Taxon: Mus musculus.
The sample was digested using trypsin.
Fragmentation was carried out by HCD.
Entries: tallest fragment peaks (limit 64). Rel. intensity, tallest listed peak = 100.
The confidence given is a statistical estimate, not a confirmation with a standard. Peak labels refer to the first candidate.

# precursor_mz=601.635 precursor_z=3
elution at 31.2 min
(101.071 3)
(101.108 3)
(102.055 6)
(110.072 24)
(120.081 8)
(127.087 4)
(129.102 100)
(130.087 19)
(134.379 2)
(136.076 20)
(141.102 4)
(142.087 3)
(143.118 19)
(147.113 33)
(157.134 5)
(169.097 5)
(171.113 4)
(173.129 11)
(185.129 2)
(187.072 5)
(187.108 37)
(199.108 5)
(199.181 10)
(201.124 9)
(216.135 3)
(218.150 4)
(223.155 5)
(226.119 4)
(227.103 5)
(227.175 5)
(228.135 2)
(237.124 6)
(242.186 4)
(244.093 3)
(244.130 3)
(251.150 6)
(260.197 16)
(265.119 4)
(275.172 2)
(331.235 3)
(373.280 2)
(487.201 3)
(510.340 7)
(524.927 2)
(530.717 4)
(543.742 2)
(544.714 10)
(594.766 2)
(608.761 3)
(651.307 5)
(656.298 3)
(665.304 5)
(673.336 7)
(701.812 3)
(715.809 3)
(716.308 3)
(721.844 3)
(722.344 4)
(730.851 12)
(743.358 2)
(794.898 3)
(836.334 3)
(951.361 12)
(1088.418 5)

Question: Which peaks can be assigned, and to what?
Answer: y1 +K 147.113; y2 +L 260.197; y3 +L 373.280; y4 +H 510.340; y11++ 673.336; y12++ +N[+0.9840] 730.851; y13++ +K 794.898; b12++ 715.809; y1-H2O 129.102; y1-NH3 130.087; y2-H2O 242.186; y12-H2O++ 721.844; y12-NH3++ 722.344; a2 187.108; imm K 101.108; imm E 102.055; imm H 110.072; imm F 120.081; b12++ M+1 716.308

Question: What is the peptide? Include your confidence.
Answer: DVKN[+0.9840]GEC[+57.0215]FRADHLLK (prob. 0.98)